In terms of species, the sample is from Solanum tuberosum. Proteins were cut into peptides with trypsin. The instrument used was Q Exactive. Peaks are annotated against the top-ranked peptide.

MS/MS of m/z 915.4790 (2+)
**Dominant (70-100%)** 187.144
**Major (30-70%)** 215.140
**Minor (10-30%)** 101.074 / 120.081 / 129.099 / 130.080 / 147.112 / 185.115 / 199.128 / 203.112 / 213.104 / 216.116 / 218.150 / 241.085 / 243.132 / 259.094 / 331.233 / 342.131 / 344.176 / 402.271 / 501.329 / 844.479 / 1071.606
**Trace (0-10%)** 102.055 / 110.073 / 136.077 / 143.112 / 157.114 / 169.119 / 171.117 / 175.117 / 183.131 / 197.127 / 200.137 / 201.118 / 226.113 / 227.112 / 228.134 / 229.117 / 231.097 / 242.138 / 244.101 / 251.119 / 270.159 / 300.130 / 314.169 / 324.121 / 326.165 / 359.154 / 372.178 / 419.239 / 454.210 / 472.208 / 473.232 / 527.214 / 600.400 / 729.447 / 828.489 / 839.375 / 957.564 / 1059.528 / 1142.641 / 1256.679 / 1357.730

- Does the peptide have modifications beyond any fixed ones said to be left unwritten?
  No modification to report.

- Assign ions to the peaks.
  147.112 y1
218.150 y2
331.233 y3
402.271 y4
600.400 y6
729.447 y7
844.479 y8
957.564 y9
1071.606 y10
1142.641 y11
1256.679 y12
1357.730 y13
215.140 b2
344.176 b3
473.232 b4
197.127 b2-H2O
326.165 b3-H2O
187.144 a2
228.134 int. NL
229.117 int. LD
231.097 int. ET
243.132 int. LE
259.094 int. EE
300.130 int. NAN
372.178 int. LEE
102.055 immonium E

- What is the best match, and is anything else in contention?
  {"TLEETNANLDEVVALAK": "very strong, 99%"}

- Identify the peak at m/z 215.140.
  m/z 215.140 is b2: the first 2 residues (TL), charge 1+.

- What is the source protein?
  Xylose isomerase (KY290_032569, A0ABQ7UCG4), residues 704 to 720 (shared; other genes: 1).

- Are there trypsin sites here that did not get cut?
  No missed cleavages.

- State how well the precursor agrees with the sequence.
  Expected m/z 915.4782; deviation +0.9 ppm.